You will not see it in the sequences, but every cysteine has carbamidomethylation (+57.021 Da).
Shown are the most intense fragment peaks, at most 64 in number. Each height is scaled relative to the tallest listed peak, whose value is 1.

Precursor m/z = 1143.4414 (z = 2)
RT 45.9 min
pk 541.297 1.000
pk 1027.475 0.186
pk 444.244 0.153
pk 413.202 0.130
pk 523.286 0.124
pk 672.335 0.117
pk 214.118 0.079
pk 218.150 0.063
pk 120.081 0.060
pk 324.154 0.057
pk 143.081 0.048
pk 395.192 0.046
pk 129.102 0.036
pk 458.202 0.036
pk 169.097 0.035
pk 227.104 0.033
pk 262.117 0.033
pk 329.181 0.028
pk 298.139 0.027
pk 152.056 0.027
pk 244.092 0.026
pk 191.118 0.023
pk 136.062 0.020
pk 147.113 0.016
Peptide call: AAAFNEDEDS[Phospho]EPEEMPPEAK (0.90)
Modified residues: phosphorylation on S10; Elemental formula: C92H137N22O42PS; Monoisotopic mass: 2284.8719 Da; Mass error: -1.6 ppm; Matched intensity: 90%; Backbone bonds with an ion: 8 of 19; Protein: PEST proteolytic signal-containing nuclear protein (PCNP, Q8WW12); Protein's organism: Homo sapiens; Precursor neutral mass: 2284.868 Da
What each peak is: 120.081 = F immonium, 129.102 = y1-H2O, 143.081 = b2, 147.113 = y1, 214.118 = b3, 218.150 = y2, 227.104 = internal EP, 244.092 = internal NE, 262.117 = internal FN, 298.139 = internal PEA, 324.154 = internal PPE, 329.181 = y3-H2O, 395.192 = internal PPEA, 444.244 = y4, 458.202 = b5-NH3, 523.286 = y5-H2O, 541.297 = y5, 672.335 = y6, 1027.475 = y9

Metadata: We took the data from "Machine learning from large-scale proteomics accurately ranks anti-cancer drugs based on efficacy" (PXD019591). organism=Homo sapiens. Sample conditions: material: cancer cell line. Proteins were cut into peptides with trypsin. Instrument | Q Exactive Plus.